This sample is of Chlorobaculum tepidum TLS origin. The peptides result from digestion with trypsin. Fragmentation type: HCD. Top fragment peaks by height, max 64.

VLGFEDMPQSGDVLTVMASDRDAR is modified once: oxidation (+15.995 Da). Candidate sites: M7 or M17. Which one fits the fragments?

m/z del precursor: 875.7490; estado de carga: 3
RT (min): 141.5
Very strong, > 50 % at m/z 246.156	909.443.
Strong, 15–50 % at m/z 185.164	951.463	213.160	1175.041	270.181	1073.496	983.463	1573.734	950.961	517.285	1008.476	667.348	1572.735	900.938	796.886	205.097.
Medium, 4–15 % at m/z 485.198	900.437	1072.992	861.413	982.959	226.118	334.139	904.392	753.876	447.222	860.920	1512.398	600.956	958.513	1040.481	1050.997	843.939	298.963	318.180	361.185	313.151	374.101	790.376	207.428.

What is seen for y(12)^2 at 667.348, y(15)^2 at 796.886 and y(17)^2 at 909.443 fits M7 and does not fit M17. The position is M7, as in VLGFEDM(ox)PQSGDVLTVMASDRDAR.

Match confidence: 99%
Fragment annotation: a(2) at 185.164 | internal GF at 205.097 | b(2) at 213.160 | internal PQ at 226.118 | y(2) at 246.156 | b(3) at 270.181 | internal PQS at 313.151 | internal LGF at 318.180 | internal GFE at 334.139 | y(3) at 361.185 | internal LGFE at 447.222 | internal PQSGD at 485.198 | y(4) at 517.285 | y(12)^2 at 667.348 | y(7) at 790.376 | y(15)^2 at 796.886 | y(16)^2 at 860.920 | y(17)-H2O^2 at 900.437 | y(17)-NH3^2 at 900.938 | y(8)-NH3 at 904.392 | y(17)^2 at 909.443 | y(18)-CH4SO^2 at 950.961 | y(18)-CH4SO^2+i at 951.463 | y(18)^2 at 982.959 | y(18)^2+i at 983.463 | y(19)-CH4SO^2 at 1008.476 | y(19)^2 at 1040.481